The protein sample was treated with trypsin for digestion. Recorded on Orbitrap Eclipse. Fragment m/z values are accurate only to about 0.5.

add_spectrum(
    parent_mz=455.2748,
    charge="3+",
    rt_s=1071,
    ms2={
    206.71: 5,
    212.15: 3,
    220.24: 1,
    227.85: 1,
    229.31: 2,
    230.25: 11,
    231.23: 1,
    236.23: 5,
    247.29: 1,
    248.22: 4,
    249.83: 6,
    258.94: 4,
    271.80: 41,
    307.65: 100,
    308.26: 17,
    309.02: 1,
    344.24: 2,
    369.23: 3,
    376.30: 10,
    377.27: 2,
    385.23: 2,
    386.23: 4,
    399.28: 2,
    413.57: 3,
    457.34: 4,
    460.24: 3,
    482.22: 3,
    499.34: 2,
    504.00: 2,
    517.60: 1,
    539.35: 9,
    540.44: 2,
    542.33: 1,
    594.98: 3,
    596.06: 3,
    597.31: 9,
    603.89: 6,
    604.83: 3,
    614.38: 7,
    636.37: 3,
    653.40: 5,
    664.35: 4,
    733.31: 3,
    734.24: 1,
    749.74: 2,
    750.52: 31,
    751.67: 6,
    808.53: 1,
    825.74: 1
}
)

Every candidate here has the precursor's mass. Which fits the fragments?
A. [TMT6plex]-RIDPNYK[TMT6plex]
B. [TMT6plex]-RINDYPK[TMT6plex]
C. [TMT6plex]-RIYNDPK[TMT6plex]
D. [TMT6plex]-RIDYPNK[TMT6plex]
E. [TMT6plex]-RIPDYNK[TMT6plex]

A, peptide [TMT6plex]-RIDPNYK[TMT6plex]. b and y ion matches: 11 for A, 7 for B, 4 for C, 7 for D and 6 for E.

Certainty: 0.99
Fragment assignments: b3++ at 307.65, y4 at 750.52, y1 at 376.30, b3-NH3 at 597.31, y2 at 539.35, b3 at 614.38, y4 isotope at 751.67, y3 at 653.40, b1 at 386.23, y3-NH3 at 636.37, y1 isotope at 377.27, y2 isotope at 540.44